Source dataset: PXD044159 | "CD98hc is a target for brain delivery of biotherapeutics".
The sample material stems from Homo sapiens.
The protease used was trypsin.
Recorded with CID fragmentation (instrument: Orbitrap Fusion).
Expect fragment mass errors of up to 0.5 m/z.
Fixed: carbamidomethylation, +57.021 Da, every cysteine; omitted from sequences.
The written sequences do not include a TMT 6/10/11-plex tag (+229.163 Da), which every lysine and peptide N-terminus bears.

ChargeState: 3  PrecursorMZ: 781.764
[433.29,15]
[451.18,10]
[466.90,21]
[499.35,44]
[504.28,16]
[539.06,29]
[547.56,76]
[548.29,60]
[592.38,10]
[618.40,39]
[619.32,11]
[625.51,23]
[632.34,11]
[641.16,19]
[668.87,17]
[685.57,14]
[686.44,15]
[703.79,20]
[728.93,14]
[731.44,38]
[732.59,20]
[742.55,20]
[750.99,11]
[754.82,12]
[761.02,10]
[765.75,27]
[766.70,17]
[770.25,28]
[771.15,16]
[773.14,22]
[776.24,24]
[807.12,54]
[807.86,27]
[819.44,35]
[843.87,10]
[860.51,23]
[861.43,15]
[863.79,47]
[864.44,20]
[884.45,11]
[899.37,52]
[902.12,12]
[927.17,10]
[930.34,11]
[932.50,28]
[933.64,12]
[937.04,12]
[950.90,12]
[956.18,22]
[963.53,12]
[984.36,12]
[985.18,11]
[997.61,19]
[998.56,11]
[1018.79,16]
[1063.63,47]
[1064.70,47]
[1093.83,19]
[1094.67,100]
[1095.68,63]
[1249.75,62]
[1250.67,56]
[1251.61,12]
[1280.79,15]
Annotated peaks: [(433.29, "y2"), (618.40, "y4"), (731.44, "y5"), (860.51, "y6"), (997.61, "y7"), (499.35, "y7 2+"), (1094.67, "y8"), (548.29, "y8 2+"), (1280.79, "y9"), (641.16, "y9 2+"), (592.38, "b4"), (819.44, "b6"), (932.50, "b7"), (1063.63, "b8"), (1249.75, "b9"), (625.51, "b9 2+"), (742.55, "b11 2+"), (807.12, "b12 2+"), (863.79, "b13 2+"), (899.37, "b14 2+"), (956.18, "b15 2+"), (619.32, "y4 iso1"), (732.59, "y5 iso1"), (861.43, "y6 iso1"), (933.64, "b7 iso1"), (998.56, "y7 iso1"), (1095.68, "y8 iso1"), (1250.67, "b9 iso1")]
Candidates, best first: {"GSAFLNIMWPHEIANGK": "99%"}
Modifications: only the fixed ones; Calculated monoisotopic mass: 2342.2611 Da; Intensity explained: 59%; Backbone bonds with an ion: 11 of 16; Protein match: Integrin alpha-7 (ITGA7, Q13683); Organism: Homo sapiens; Peptide ends: one end was not made by the enzyme